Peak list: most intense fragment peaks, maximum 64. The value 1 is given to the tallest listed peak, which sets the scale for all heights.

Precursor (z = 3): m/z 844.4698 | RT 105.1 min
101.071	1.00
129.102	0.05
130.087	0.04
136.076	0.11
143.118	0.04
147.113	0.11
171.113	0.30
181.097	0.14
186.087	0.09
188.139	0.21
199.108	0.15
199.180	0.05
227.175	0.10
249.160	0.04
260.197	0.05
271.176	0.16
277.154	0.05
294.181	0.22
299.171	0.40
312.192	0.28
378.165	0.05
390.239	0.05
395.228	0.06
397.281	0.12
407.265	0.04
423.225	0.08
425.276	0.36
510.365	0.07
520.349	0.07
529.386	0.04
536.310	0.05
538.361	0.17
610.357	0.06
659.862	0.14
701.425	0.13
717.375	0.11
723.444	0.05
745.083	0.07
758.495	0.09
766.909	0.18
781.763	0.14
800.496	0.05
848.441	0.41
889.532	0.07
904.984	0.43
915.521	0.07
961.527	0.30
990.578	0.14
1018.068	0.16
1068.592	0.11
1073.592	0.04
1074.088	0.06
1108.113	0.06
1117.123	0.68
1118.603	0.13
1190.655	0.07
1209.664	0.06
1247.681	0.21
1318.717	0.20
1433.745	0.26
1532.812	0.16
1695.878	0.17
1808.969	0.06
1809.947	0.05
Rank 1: IGQPTLLLYVDAGAETMTQRLLK - very high, 99%
Mods: none | Formula: C113H191N29O34S | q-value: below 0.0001 | Taxon: Mus musculus
Interpreted peaks: Imm-Q = 101.071, y20 2+ = 1117.123, y16 2+ = 904.984, y15 2+ = 848.441, b3 = 299.171, internal-PTLL = 425.276, y17 2+ = 961.527, b2 = 171.113, internal-PTL = 312.192, y13 = 1433.745, internal-PTL-H2O = 294.181, y11 = 1247.681, y12 = 1318.717, y14 2+ = 766.909, internal-PTLLL = 538.361, y15 = 1695.878, y14 = 1532.812, a3 = 271.176, y18 2+ = 1018.068, internal-PT = 199.108, y8 = 990.578, y12 2+ = 659.862, internal-PT-H2O = 181.097, internal-PTLLLY = 701.425, Imm-Y = 136.076, y13 2+ = 717.375, y1 = 147.113, y19 2+ = 1068.592, internal-LL = 227.175, internal-GQ = 186.087, y6 = 758.495, y10 = 1190.655, y7 = 889.532, y20 3+ = 745.083, y22 2+ = 1209.664, y16 = 1808.969, b6 = 610.357, y20-H2O 2+ = 1108.113, internal-LLY = 390.239, internal-LY = 277.154, y2 = 260.197, y1-H2O = 129.102, b7 = 723.444, internal-LL-CO = 199.180, internal-YVD = 378.165, y1-NH3 = 130.087, internal-LY-CO = 249.160, a2 = 143.118, y4 = 529.386

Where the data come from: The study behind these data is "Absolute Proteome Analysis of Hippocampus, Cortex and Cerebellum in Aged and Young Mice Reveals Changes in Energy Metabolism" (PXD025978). The sample was obtained from Mus musculus. Conditions of this sample: strain: C57BL/10J; extract: SDS lysate, MED FASP LysC and trypsin digest. Proteolytic enzyme: trypsin. The peptide ions were fragmented by HCD; the mass spectrometer was Q Exactive HF.